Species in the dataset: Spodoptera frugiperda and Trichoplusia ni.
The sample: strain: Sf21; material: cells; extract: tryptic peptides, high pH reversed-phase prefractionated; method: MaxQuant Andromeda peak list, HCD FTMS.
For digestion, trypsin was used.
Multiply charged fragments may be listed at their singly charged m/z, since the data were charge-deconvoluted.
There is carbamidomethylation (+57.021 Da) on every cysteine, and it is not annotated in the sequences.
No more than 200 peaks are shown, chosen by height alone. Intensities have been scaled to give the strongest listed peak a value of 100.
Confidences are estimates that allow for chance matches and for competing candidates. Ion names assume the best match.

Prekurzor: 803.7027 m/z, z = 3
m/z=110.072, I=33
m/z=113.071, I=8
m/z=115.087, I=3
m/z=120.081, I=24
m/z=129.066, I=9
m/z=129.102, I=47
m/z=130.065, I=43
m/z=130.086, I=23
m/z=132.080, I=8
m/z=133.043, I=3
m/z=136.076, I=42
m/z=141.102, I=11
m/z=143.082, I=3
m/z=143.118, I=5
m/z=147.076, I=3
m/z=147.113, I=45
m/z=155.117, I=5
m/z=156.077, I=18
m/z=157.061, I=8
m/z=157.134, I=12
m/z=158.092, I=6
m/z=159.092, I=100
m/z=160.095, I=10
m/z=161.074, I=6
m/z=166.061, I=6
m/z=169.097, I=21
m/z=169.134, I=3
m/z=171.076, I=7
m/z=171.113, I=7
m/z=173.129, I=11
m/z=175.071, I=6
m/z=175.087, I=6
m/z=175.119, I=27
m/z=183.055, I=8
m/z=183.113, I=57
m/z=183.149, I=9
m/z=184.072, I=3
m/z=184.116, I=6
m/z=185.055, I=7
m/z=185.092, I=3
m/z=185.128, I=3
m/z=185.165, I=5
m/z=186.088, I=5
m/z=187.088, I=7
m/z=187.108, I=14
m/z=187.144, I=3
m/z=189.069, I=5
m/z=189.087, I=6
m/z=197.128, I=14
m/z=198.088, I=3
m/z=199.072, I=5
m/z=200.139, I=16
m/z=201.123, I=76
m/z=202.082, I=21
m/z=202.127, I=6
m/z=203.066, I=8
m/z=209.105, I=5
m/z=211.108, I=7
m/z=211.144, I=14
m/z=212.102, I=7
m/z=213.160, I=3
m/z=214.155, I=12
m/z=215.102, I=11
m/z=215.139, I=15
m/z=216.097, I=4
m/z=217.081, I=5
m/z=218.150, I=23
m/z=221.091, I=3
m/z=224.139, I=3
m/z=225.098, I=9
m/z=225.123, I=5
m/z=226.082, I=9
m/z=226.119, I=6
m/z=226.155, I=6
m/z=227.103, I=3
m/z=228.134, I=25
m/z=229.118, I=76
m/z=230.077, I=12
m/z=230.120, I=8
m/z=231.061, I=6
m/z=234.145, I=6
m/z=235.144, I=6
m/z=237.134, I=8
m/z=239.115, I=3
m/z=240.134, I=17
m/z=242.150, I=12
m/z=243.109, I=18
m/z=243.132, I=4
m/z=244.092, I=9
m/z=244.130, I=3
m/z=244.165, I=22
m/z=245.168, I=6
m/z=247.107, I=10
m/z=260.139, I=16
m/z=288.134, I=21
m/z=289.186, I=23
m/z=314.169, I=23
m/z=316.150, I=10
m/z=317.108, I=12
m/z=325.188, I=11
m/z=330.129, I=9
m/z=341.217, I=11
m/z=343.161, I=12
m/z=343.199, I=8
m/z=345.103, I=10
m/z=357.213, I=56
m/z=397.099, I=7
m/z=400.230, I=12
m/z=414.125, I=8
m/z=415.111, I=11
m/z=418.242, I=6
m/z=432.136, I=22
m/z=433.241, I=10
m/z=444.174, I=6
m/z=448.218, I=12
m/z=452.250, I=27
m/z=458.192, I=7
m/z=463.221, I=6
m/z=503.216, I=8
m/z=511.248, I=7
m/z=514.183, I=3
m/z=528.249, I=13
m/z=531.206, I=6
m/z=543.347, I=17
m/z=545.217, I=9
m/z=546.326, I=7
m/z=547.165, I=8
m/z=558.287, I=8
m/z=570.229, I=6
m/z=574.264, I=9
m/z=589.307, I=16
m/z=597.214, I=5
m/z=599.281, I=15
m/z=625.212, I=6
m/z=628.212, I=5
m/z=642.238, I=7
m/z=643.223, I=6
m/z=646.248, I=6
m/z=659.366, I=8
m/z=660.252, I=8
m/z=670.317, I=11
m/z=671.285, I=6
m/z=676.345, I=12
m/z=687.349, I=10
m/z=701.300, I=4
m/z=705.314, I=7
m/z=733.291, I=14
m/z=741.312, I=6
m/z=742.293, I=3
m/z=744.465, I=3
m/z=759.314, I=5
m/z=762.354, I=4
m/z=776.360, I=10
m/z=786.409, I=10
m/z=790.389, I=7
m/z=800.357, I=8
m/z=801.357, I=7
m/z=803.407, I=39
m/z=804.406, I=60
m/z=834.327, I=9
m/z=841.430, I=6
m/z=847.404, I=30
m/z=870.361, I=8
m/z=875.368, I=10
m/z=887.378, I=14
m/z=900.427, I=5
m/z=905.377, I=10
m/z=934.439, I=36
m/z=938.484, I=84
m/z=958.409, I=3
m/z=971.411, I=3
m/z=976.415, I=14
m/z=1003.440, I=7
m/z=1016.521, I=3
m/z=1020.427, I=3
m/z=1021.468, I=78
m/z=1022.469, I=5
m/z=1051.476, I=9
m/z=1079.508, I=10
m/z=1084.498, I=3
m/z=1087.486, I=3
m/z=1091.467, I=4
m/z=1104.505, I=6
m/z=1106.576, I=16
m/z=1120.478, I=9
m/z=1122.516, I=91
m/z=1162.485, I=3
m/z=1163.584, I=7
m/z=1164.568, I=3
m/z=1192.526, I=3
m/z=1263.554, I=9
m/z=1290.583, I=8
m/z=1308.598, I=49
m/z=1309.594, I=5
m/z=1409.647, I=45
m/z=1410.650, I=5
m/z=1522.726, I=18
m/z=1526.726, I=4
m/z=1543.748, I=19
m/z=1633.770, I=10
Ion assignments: y1 +K at 147.113 | y2 +A at 218.150 | y3 +A at 289.186 | y4 +Y at 452.250 | y5 +H at 589.307 | y6 +S at 676.345 | y7 +N at 790.389 | y8 +G at 847.404 | y9 +S at 934.439 | y10 +S at 1021.468 | y11 +T at 1122.516 | y12 +W at 1308.598 | y13 +T at 1409.647 | y14 +L at 1522.726 | b2 +LD at 229.118 | b3 +S at 316.150 | b5 +ND at 545.217 | b6 +D at 660.252 | b7 +V at 759.314 | b8 +Q at 887.378 | y1-H2O at 129.102 | y1-NH3 at 130.086 | y2-H2O at 200.139 | y11-H2O at 1104.505 | y12-H2O at 1290.583 | y15-NH3 at 1633.770 | b2-H2O at 211.108 | b6-H2O at 642.238 | b6-NH3 at 643.223 | b7-H2O at 741.312 | b7-NH3 at 742.293 | b20-H2O 2+ at 1087.486 | a2 at 201.123 | int(AA-CO) at 115.087 | int(AA) at 143.082 | int(SS-CO) at 147.076 | int(SS-H2O) at 157.061 | int(TS-H2O) at 171.076 | int(SS) at 175.071 | int(SN-H2O) at 184.072 | int(DS-H2O) at 185.055 | int(DV-CO) at 187.108 | int(LT-CO) at 187.144 | int(TS) at 189.087 | int(LT-H2O) at 197.128 | int(SN) at 202.082 | int(DS) at 203.066 | int(QL-CO) at 214.155 | int(DV) at 215.102 | int(LT) at 215.139 | int(SH) at 225.098 | int(VQ) at 228.134 | int(ND) at 230.077 | int(DD) at 231.061 | int(QL) at 242.150 | int(TW-CO) at 260.139 | int(TW) at 288.134 | int(DSN) at 317.108 | int(QLT-H2O) at 325.188 | int(DDV) at 330.129 | int(VQL) at 341.217 | int(DVQ) at 343.161 | int(QLT) at 343.199 | int(NDD) at 345.103 | int(DSND) at 432.136 | int(NDDV) at 444.174 | H immonium at 110.072 | Y immonium at 136.076 | W immonium at 159.092 | W immonium isotope at 160.095 | a2 isotope at 202.127 | b2 isotope at 230.120 | y10 isotope at 1022.469 | y12 isotope at 1309.594 | y13 isotope at 1410.650
Plausible peptides:
#1 LDSNDDVQLTWTSSGNSHYAAK | confident
Mods: none | Elemental formula: C102H153N29O39 | Error: -0.7 ppm | Explained intensity: 52% | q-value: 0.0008 | Protein: Zinc finger and BTB domain-containing protein 24 isoform X2 (LOC118281622, A0A9R0DKA1) | Location: 161-182 | Organism: Spodoptera frugiperda | Precursor neutral mass: 2408.086 Da | Stretches of unproven order: L1-D2, N4-D5